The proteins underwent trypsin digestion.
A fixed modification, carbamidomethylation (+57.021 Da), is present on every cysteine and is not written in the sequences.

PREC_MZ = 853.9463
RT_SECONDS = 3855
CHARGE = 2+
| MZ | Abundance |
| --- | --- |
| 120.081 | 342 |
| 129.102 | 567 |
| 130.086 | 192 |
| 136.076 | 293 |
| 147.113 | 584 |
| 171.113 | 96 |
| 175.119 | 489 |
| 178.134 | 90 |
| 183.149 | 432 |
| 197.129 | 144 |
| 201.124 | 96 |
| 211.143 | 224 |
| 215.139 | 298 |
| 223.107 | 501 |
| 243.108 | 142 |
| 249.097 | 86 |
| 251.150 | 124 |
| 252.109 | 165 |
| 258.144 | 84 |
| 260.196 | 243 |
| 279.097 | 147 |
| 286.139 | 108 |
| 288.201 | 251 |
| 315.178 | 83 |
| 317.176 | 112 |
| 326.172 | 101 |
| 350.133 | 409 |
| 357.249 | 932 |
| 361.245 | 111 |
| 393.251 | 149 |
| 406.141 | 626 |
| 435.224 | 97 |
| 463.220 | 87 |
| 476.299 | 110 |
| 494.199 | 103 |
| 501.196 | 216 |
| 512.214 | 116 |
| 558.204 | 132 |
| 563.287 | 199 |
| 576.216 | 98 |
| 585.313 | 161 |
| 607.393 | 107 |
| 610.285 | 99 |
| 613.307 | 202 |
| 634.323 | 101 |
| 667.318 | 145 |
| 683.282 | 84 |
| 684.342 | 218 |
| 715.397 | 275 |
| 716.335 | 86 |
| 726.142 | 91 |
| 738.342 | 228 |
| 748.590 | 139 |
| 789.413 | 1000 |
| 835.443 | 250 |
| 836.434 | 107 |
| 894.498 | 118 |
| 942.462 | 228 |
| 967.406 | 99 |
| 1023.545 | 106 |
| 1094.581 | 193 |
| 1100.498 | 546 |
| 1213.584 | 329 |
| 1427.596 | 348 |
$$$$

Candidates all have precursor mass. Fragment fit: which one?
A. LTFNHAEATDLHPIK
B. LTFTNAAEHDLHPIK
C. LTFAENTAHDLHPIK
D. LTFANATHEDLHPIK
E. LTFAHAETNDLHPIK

The answer is A.

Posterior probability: 99%
Explained peaks: y1+ at 147.113 | y2+ at 260.196 | y3+ at 357.249 | y5+ at 607.393 | y8+ at 894.498 | y9+ at 1023.545 | y10+ at 1094.581 | b2+ at 215.139 | b5+ at 613.307 | b6+ at 684.342 | b10+ at 1100.498 | b11+ at 1213.584 | y1-H2O+ at 129.102 | y1-NH3+ at 130.086 | y4-H2O+ at 476.299 | b2-H2O+ at 197.129 | b6-NH3+ at 667.318 | a5+ at 585.313 | immonium F at 120.081